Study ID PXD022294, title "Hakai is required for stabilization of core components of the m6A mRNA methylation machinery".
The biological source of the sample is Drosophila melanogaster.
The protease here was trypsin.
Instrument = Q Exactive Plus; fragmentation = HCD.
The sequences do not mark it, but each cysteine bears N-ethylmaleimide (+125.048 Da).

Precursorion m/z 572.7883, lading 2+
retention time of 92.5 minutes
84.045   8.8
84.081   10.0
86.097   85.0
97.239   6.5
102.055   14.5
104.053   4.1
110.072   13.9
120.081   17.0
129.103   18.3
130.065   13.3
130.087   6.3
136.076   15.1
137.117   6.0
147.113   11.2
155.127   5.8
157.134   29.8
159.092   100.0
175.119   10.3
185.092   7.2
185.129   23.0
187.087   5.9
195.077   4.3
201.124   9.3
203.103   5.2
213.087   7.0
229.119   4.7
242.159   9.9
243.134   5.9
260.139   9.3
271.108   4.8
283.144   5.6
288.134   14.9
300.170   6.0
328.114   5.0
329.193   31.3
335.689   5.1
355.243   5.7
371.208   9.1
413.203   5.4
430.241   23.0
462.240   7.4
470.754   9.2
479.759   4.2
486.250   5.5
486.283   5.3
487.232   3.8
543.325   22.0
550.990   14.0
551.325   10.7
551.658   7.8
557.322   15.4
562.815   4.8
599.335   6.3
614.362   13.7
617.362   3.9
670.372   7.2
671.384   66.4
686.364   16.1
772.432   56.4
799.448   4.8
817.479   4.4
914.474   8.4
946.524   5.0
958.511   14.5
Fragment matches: 84.045 -> imm(E-H2O) | 86.097 -> imm(L/I) | 102.055 -> a1 | 104.053 -> imm(M) | 137.117 -> y1-H2O | 155.127 -> y1 | 203.103 -> a2 | 213.087 -> b2-H2O | 242.159 -> y2 | 328.114 -> b3-H2O | 355.243 -> y3 | 486.283 -> y4 | 557.322 -> y5 | 686.364 -> y6 | 799.448 -> y7 | 914.474 -> y8
Match: ETDLEAMLSK[Label:13C(6)15N(2)], 99%
Modifications: a heavy SILAC label on K10
Mass error: +4.2 ppm
Intensity explained: 23%
Bonds covered: 8 of 9
Taxon: Drosophila melanogaster